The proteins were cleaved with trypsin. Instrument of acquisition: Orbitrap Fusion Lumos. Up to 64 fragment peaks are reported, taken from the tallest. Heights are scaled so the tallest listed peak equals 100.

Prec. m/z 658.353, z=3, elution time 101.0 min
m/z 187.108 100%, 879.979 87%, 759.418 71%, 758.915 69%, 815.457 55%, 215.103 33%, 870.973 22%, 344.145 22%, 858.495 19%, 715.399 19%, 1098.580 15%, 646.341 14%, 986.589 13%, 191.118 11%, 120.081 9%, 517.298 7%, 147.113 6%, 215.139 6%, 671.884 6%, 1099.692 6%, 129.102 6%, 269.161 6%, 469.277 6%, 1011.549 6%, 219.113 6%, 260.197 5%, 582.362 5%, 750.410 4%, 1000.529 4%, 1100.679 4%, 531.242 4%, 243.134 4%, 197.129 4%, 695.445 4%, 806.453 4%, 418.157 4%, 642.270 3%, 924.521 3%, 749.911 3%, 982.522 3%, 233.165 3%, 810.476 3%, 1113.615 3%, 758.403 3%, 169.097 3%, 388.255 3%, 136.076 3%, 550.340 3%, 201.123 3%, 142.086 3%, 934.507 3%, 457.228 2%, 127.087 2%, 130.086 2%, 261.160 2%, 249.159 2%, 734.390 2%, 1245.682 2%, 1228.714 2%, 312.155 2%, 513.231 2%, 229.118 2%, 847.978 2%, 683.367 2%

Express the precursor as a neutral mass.
In daltons, 1972.037, from (m/z − 1.00728) × 3.

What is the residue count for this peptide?
It has 17 residues.

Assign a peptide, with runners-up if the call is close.
1. DVELSSNELKVIEEQLK (99%)

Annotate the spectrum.
147.113: y1 | 260.197: y2 | 388.255: y3 | 517.298: y4 | 646.341: y5 | 759.418: y6 | 858.495: y7 | 986.589: y8 | 550.340: y9^2 | 1228.714: y10 | 671.884: y11^2 | 715.399: y12^2 | 758.915: y13^2 | 815.457: y14^2 | 879.979: y15^2 | 215.103: b2 | 344.145: b3 | 457.228: b4 | 129.102: y1-18 | 130.086: y1-17 | 749.911: y13-18^2 | 806.453: y14-18^2 | 870.973: y15-18^2 | 187.108: a2 | 201.123: int LS | 215.139: int EL-28 | 229.118: int VE | 243.134: int EL | 418.157: int SSNE | 750.410: y13-18^2 13C

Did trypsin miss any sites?
Uncut after K10; total 1.